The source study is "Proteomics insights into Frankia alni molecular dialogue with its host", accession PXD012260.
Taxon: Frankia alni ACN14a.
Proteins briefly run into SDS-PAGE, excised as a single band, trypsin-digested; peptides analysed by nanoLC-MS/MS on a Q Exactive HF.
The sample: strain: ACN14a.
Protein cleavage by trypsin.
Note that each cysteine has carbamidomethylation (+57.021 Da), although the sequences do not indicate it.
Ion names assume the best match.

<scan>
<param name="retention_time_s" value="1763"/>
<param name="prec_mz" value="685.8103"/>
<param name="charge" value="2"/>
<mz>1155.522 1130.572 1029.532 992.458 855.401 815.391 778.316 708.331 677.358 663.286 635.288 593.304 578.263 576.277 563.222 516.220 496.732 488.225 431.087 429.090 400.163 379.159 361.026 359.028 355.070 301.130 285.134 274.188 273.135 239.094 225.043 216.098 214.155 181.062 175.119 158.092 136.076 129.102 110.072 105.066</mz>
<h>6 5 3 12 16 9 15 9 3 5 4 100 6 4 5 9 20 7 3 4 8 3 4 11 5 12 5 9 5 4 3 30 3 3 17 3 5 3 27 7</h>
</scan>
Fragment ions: immonium H (110.07), immonium Y (136.08), y1-NH3 (158.09), y1 (175.12), b2 (216.10), int. YH-CO (273.14), int. HF (285.13), int. YH (301.13), b3 (379.16), int. HFD (400.16), y8-NH3²⁺ (488.23), y8²⁺ (496.73), b4 (516.22), int. YHFD (563.22), y5-NH3 (576.28), y9²⁺ (578.26), y5 (593.30), b5 (663.29), y6 (708.33), b6 (778.32), y7 (855.40), y8 (992.46), y9 (1155.52)
ID: SQYHFDPGTYR (near certain, 99%)
Modified residues: none | Chemical formula: C62H83N17O19 | Precursor error: +0.7 ppm | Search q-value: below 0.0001 | From protein: Methyltransferase (FRAAL6820, Q0RAU7) | Position in protein: 2-12 | Organism: Frankia alni | Order not fixed by the main ion series: S1-Q2, P7-Y10